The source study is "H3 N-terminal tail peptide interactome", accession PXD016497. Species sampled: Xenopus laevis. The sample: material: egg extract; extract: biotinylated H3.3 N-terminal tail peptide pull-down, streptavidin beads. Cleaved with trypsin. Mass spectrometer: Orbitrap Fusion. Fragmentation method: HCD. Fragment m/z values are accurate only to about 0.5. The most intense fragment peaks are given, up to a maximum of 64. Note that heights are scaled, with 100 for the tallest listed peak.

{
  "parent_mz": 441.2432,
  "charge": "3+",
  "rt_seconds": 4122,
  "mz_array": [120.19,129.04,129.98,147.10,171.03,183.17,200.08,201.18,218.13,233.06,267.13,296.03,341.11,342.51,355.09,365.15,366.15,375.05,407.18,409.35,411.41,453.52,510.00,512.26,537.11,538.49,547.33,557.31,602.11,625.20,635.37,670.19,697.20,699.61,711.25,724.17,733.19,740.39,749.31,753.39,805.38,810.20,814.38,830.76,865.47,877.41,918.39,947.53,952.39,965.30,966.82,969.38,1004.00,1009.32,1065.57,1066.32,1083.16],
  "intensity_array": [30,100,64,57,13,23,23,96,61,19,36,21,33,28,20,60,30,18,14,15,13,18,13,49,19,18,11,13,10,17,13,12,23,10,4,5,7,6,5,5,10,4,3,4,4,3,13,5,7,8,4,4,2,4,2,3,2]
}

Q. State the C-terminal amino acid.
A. The residue is lysine (K).

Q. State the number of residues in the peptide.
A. A total of 11 residues.

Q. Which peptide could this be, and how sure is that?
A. DLKPENIFFAK
P(correct): 0.99

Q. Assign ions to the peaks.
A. imm F = 120.19, y1-H2O+ = 129.04, y1+ = 147.10, y3++ = 183.17, y2-H2O+ = 200.08, a2+ = 201.18, y2+ = 218.13, y3+ = 365.15, y4+ = 512.26, y9-H2O++ = 538.49, y9++ = 547.33, y5+ = 625.20, b6+ = 697.20, y8-H2O+ = 947.53

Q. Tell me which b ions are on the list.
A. b6.